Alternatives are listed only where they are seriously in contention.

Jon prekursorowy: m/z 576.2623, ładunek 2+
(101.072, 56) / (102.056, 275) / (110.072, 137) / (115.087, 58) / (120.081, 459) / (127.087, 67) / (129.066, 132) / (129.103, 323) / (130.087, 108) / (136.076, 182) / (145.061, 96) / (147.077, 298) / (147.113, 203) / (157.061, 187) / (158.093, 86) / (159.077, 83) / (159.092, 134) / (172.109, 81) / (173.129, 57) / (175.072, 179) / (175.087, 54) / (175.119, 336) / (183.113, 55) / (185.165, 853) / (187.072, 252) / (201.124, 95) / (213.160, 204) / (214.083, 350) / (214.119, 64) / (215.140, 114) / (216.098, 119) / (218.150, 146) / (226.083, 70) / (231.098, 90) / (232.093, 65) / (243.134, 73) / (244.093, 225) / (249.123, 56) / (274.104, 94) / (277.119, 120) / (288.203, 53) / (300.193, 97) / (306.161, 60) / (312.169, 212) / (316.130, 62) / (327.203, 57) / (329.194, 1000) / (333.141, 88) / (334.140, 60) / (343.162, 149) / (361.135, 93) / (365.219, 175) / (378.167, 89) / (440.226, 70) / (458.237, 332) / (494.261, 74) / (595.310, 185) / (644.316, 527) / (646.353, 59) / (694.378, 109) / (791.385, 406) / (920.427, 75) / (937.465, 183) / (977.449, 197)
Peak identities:
y3+: 329.194
y5+: 644.316
imm F: 120.081
y6+: 791.385
b3-H2O+: 214.083
y1+: 175.119
y4+: 458.237
a2+: 147.077
imm E: 102.056
int(GE): 187.072
y3-NH3+: 312.169
y8+: 977.449
b2-H2O+: 157.061
b2+: 175.072
imm W: 159.092
int(EF): 277.119
int(SG): 145.061
int(SGE): 274.104
b4+: 361.135
a4+: 333.141
y1-NH3+: 158.093
int(GE-CO): 159.077
y7+: 920.427
y4-H2O+: 440.226
b3+: 232.093
int(WE): 316.130
int(GEF): 334.140
int(EF-CO): 249.123
Candidate: SSGEFWEPGR
ID confidence: near certain, 99%
Elemental formula: C51H70N14O17 | Mass error: +5.0 ppm | Backbone bonds with an ion: 7 of 9 | Protein: CD109 antigen (CD109, A0A3Q2H3X2) | Species: Equus caballus | Precursor neutral mass: 1150.510 Da

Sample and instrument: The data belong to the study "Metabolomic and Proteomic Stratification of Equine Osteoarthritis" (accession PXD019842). The sample analysed here came from Equus caballus. Conditions of this sample: material: synovial fluid; extract: ProteoMiner depleted. Enzyme used for proteolysis: trypsin. For these measurements the instrument was Q Exactive.